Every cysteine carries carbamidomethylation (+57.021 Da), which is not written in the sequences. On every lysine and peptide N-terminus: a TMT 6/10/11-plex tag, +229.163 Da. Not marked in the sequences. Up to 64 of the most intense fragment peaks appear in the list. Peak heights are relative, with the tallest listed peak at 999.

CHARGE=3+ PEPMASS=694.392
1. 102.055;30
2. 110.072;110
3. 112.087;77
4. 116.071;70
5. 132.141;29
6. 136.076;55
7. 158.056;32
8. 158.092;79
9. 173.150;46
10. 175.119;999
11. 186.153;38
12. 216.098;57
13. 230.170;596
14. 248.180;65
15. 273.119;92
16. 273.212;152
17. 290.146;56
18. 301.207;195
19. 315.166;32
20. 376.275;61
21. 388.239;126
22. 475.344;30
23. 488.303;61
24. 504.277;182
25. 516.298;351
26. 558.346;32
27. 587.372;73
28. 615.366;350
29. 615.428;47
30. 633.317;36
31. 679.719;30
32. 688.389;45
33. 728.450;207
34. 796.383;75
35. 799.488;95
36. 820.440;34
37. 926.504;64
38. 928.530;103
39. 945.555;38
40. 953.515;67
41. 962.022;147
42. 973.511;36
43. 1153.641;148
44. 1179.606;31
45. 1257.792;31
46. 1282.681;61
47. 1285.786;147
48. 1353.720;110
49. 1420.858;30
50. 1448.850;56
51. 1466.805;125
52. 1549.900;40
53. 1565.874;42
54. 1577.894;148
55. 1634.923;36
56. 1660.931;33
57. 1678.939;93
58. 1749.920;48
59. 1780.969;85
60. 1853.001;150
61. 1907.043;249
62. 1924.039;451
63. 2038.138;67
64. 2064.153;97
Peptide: ASQVLAEKYETIDR 0.99
Elemental formula: C86[13C]8H155N21[15N]2O29; Share of listed intensity explained: 75%; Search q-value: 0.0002
Peaks accounted for: 175.119 y1, 290.146 y2, 504.277 y4, 633.317 y5, 796.383 y6, 1153.641 y7, 1282.681 y8, 1353.720 y9, 1466.805 y10, 1565.874 y11, 1780.969 y13, 301.207 b1, 388.239 b2, 516.298 b3, 615.366 b4, 728.450 b5, 799.488 b6, 928.530 b7, 1285.786 b8, 1448.850 b9, 1577.894 b10, 1678.939 b11, 1907.043 b13, 158.092 y1-NH3, 273.119 y2-NH3, 1660.931 b11-H2O, 273.212 a1, 488.303 a3, 587.372 a4, 1257.792 a8, 1420.858 a9, 1549.900 a10, 688.389 precursor-H2O^3, 216.098 internal SQ, 315.166 internal SQV, 558.346 internal AEK, 102.055 imm. E, 112.087 imm. R-NH3, 136.076 imm. Y, 230.170 tag ion

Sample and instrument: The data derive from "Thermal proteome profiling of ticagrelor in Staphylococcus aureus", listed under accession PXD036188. Species of origin: Staphylococcus aureus. Recorded for this sample: tmt mix: ticagrelor doses and temperatures (2D thermal proteome profiling). The proteins underwent trypsin digestion. Data were collected on Q Exactive.